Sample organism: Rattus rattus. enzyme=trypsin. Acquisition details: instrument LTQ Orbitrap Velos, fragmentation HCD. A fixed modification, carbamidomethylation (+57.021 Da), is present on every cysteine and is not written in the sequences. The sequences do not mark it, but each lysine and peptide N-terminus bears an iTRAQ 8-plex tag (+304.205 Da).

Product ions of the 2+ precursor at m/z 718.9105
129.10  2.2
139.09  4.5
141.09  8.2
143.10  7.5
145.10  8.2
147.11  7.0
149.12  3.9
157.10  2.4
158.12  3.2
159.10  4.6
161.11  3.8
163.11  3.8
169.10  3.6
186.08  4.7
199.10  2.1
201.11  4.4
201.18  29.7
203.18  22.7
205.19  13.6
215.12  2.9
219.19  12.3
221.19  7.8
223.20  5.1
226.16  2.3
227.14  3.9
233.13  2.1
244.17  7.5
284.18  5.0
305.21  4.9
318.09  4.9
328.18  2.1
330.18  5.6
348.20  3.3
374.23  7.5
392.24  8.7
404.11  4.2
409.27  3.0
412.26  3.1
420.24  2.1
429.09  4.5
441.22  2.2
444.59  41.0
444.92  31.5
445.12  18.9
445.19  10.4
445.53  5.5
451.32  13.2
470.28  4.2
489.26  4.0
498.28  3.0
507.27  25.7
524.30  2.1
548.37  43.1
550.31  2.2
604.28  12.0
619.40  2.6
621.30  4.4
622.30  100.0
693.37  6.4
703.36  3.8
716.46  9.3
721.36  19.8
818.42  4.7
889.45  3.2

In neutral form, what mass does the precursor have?
In daltons, 1435.806, from (m/z − 1.00728) × 2.

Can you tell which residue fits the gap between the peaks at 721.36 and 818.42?
That is a gap of 97.06, so it matches proline (P) (residue mass 97.05).

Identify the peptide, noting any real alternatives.
SDDVPAPK
How sure: confident
Could also be: nothing close

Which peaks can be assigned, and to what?
169.10 internal PA; 305.21 whole tag; 392.24 b1; 451.32 y1; 489.26 b2-H2O; 507.27 b2; 548.37 y2; 604.28 b3-H2O; 619.40 y3; 622.30 b3; 693.37 a4; 703.36 b4-H2O; 716.46 y4; 721.36 b4; 818.42 b5; 889.45 b6

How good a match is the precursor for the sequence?
Compared with the calculated m/z (718.9139), the error amounts to -4.7 ppm.

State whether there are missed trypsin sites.
There are none.

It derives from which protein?
Fibronectin (Fn1, P04937, Rattus norvegicus), residues 903 to 910.

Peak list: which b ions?
b1, b2, b3, b4, b5 and b6.